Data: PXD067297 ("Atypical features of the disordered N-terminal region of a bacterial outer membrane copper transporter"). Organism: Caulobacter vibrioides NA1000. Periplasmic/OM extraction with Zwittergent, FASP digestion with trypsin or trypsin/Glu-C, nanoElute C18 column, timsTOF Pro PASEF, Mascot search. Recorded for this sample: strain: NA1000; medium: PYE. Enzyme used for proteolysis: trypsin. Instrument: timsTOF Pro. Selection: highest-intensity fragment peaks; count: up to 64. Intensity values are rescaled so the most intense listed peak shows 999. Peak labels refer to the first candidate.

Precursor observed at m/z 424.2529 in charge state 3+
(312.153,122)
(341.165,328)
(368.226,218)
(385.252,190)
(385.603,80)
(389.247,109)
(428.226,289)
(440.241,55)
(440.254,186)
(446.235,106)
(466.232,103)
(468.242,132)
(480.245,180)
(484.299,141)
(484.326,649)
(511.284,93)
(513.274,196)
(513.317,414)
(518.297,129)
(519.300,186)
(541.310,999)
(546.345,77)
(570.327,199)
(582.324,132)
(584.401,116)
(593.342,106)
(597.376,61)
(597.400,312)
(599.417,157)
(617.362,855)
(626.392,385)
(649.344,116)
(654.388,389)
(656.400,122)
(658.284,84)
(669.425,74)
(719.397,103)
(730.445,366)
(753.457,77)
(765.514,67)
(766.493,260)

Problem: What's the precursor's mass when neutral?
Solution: 1269.737 Da, where the mass equals 3 times (m/z − 1.00728).

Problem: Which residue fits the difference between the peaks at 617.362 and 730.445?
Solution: Observed difference: 113.083. Matching residue: leucine or isoleucine (L/I). Residue mass: 113.084.

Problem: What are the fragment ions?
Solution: 389.247 y3 +TLR, 518.297 y4 +E, 617.362 y5 +V, 730.445 y6 +I, 428.226 b4, 541.310 b5 +L, 654.388 b6 +I, 753.457 b7 +V, 368.226 b7-H2O++, 513.317 a5

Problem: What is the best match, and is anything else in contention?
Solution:
1. RAEALIVETLR (0.99)

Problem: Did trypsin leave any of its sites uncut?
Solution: 1: after R1.

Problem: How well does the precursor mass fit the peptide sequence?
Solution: Against the calculated m/z of 424.2541, the error is -2.8 ppm.

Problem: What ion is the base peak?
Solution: That peak, m/z 541.310, is b5: the first 5 residues (RAEAL), charge 1+.

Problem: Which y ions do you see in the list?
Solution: y3, y4, y5 and y6.